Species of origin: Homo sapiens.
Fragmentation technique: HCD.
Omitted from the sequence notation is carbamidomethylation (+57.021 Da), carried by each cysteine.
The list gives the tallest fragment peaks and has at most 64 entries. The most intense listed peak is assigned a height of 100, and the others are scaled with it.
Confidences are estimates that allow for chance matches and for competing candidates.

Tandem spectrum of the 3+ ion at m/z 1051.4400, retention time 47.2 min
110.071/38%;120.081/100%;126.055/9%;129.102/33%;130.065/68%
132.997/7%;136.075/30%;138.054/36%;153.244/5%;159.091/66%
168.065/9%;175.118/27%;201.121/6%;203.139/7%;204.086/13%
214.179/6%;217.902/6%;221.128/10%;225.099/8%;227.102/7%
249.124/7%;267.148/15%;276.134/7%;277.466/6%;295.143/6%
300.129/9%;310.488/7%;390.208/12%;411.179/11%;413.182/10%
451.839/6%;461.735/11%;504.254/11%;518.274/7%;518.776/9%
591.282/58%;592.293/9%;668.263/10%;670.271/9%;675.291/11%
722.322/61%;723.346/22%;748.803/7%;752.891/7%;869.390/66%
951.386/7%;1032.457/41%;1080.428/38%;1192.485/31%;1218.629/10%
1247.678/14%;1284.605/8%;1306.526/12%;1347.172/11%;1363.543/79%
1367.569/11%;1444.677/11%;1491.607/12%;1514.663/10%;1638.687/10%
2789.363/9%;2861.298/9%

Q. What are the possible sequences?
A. LCHPCPWEWTFFQGNCYFMSNSQR
Est. probability: 0.99

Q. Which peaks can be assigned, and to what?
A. 175.118 [y1], 390.208 [y3], 504.254 [y4], 591.282 [y5], 722.322 [y6], 869.390 [y7], 1032.457 [y8], 1192.485 [y9], 1306.526 [y10], 1363.543 [y11], 1491.607 [y12], 1638.687 [y13], 411.179 [b3], 668.263 [b5], 951.386 [b7], 1080.428 [b8], 1367.569 [b10], 221.128 [int. TF-CO], 249.124 [int. TF], 267.148 [int. FF-CO], 276.134 [int. FQ], 295.143 [int. FF], 300.129 [int. QGN], 413.182 [int. PWE], 110.071 [H immonium], 120.081 [F immonium], 136.075 [Y immonium], 159.091 [W immonium]